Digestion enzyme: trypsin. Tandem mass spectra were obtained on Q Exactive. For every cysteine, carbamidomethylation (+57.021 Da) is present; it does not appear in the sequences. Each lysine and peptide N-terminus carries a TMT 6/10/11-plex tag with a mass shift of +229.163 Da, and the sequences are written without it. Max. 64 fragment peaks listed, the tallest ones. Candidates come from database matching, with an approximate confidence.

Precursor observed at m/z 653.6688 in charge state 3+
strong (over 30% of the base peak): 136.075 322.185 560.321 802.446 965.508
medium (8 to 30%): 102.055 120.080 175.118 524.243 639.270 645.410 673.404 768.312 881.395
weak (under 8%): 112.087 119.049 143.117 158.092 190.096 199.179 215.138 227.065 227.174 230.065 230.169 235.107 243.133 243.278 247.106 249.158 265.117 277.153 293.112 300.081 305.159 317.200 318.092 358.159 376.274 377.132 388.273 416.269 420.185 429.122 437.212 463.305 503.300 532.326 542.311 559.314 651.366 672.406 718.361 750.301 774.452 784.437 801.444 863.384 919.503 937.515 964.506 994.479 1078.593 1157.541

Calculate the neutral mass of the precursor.
(m/z − 1.00728) × 3 = 1957.985 Da.

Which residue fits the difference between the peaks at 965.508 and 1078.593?
A difference of 113.085 is observed; it matches leucine or isoleucine (L/I), residue mass 113.084.

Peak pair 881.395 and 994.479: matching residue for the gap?
The step is 113.084; leucine or isoleucine (L/I) has residue mass 113.084 and matches it.

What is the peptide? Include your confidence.
SVSGIEYLLEDSDFR
Probability: 0.99
Other candidates: none

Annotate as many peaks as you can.
ion	m/z
immonium E	102.055
immonium R-NH3	112.087
immonium F	120.080
immonium Y	136.075
y1-NH3	158.092
y1	175.118
int LL-CO	199.179
int IE-CO	215.138
int LL	227.174
whole tag	230.169
int IE	243.133
int YL-CO	249.158
int EY-CO	265.117
int YL	277.153
int EY	293.112
int DSD-H2O	300.081
y2-NH3	305.159
b1	317.200
int DSD	318.092
y2	322.185
int LED	358.159
a2	388.273
b2	416.269
y3-NH3	420.185
y3	437.212
b3	503.300
y4	524.243
a4	532.326
b4-H2O	542.311
b4	560.321
y5	639.270
a5	645.410
b5	673.404
y6-H2O	750.301
y6	768.312
a6	774.452
b6-H2O	784.437
b6	802.446
y7-H2O	863.384
y7	881.395
a7	937.515
b7	965.508
y8	994.479
b8	1078.593
y9	1157.541

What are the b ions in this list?
b1, b2, b3, b4, b5, b6, b7 and b8.